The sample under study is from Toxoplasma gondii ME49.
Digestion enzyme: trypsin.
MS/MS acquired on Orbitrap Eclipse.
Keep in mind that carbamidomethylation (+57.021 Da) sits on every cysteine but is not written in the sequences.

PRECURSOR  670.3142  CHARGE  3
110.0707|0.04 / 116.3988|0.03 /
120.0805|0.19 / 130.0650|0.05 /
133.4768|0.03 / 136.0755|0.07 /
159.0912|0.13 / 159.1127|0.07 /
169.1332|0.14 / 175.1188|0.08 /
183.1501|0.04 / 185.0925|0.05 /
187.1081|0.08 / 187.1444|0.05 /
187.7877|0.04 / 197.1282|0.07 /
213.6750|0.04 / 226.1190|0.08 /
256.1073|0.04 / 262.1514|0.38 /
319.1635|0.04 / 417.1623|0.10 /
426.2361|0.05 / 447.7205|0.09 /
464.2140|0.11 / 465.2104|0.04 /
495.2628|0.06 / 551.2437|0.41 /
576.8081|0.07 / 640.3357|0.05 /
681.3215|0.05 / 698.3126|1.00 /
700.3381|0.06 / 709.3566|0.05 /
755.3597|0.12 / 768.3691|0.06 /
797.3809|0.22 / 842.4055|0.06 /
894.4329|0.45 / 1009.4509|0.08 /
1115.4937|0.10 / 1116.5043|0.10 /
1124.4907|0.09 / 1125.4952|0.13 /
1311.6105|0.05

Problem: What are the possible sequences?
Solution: WSSPGALSVDDPVFSSDSR
Certainty: 0.99

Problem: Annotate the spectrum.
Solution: F immonium at 120.08, W immonium at 159.09, int SV-CO at 159.11, int PV-CO at 169.13, y1 at 175.12, int SP at 185.09, int SV at 187.11, int PV at 197.13, int PGA at 226.12, b2-H2O at 256.11, y2 at 262.15, int SVDD at 417.16, int PGALS at 426.24, y8++ at 447.72, y4 at 464.21, y5 at 551.24, y6 at 698.31, b8-H2O at 768.37, y7 at 797.38, y8 at 894.43, y9 at 1009.45, b11 at 1115.49, b11 isotope at 1116.50, y10 at 1124.49, b13 at 1311.61

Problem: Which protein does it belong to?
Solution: CS domain-containing protein (TGME49_290730, S8G8H6), residues 239 to 257.

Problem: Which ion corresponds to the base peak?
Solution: The signal at m/z 698.3126 corresponds to y6, namely the last 6 residues (FSSDSR), charge 1+.